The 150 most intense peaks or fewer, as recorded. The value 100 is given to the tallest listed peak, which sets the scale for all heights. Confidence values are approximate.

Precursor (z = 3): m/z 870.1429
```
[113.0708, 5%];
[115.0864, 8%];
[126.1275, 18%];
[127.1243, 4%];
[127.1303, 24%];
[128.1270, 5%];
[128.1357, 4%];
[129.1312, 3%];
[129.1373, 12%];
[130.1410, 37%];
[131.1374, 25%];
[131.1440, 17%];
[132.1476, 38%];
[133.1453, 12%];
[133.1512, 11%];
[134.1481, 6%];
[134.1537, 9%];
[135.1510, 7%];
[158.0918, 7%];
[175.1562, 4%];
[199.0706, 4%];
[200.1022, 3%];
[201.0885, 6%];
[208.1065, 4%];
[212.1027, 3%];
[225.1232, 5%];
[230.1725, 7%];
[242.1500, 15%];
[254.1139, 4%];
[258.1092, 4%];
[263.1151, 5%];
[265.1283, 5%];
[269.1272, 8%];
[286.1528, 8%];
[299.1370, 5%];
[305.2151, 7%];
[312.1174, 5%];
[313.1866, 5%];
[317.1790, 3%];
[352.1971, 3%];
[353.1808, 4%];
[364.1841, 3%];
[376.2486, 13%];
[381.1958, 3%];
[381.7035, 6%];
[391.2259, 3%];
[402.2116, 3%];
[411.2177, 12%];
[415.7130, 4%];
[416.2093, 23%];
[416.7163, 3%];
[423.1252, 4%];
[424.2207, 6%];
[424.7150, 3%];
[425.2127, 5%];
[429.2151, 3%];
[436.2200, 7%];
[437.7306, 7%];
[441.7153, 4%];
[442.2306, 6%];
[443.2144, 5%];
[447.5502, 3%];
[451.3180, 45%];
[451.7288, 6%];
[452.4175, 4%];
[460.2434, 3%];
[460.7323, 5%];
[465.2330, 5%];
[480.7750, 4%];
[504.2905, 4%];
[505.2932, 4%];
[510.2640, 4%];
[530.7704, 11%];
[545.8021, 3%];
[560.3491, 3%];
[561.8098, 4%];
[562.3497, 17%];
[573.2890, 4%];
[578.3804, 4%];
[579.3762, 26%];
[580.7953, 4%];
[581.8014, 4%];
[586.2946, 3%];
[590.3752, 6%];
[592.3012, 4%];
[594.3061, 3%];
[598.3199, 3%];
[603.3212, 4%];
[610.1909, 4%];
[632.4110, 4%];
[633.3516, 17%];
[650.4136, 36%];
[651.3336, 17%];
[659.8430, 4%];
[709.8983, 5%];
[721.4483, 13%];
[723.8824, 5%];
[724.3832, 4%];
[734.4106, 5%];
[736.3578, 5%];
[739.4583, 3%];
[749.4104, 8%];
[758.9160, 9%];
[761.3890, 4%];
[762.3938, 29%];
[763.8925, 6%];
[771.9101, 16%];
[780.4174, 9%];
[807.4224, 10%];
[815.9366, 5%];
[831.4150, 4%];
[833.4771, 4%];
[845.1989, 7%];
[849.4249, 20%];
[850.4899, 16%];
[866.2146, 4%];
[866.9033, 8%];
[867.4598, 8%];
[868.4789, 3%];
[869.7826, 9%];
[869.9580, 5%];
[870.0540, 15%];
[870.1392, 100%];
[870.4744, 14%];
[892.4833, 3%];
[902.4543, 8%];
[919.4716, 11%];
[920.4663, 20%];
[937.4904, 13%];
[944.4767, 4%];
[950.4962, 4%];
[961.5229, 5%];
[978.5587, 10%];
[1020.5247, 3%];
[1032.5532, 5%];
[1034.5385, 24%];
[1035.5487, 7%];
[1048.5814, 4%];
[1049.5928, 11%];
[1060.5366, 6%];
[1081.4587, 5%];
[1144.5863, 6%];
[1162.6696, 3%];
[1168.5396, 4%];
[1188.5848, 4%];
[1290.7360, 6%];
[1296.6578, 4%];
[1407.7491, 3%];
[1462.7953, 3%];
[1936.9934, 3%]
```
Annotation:
451.3180  y1 +K(+304.21)
579.3762  y2 +Q
650.4136  y3 +A
721.4483  y4 +A
850.4899  y5 +E
978.5587  y6 +Q
1049.5928  y7 +A
1162.6696  y8 +L
1290.7360  y9 +Q
376.2486  b1 +(+304.21)-A
633.3516  b3 +EQ
762.3938  b4 +E
849.4249  b5 +S
920.4663  b6 +A
659.8430  b9++ +R(+0.98)QL
723.8824  b10++ +Q
780.4174  b11++ +L
815.9366  b12++ +A
944.4767  b14++ +QE
562.3497  y2-NH3
833.4771  y5-NH3
961.5229  y6-NH3
480.7750  y6-H2O++
1032.5532  y7-NH3
831.4150  b5-H2O
902.4543  b6-H2O
1060.5366  b7-NH3
530.7704  b7-NH3++
1188.5848  b8-NH3
594.3061  b8-H2O++
651.3336  b9-NH3++
771.9101  b11-NH3++
807.4224  b12-NH3++
870.1392  parent+++
200.1022  int. AQ
242.1500  int. QL
258.1092  int. EQ
313.1866  int. QLA
442.2306  int. LAQE
305.2151  cleaved tag
126.1275  reporter
127.1243  reporter
127.1303  reporter
128.1270  reporter
128.1357  reporter
129.1312  reporter
129.1373  reporter
130.1410  reporter
131.1374  reporter
131.1440  reporter
132.1476  reporter
133.1453  reporter
133.1512  reporter
134.1481  reporter
134.1537  reporter
135.1510  reporter
724.3832  b10++ isotope
870.4744  parent+++ isotope
Likeliest peptide: (+304.21)-AEQESAR(+0.98)QLQLAQEAAQK(+304.21)
Probability correct: 0.95
PTMs: a TMTpro tag on the N-terminus, citrullination on R7 and a TMTpro tag on K18 | Formula: C98[13C]14H188N28[15N]4O38 | Explained intensity: 61% | Protein match: Plectin (PLEC, Q15149) | Organism: Homo sapiens | Neutral mass: 2607.407 Da

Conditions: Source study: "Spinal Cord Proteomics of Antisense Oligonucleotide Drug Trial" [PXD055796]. Sample origin: Homo sapiens. Post-mortem spinal cord tissue from C9orf72 ALS patients treated with the antisense oligonucleotide BIIB078, untreated C9orf72 ALS cases and controls was profiled by global proteomics to assess target engagement and proteome changes. Samples were TMT-multiplexed in two batches, each fractionated offline by high-pH reversed-phase chromatography. Sample conditions: run type: fraction series; material: spinal cord tissue; extract: high-pH reversed-phase peptide fraction; fraction: 57. Proteins were digested with trypsin. Instrument used: Orbitrap Astral. Fragmentation used: HCD.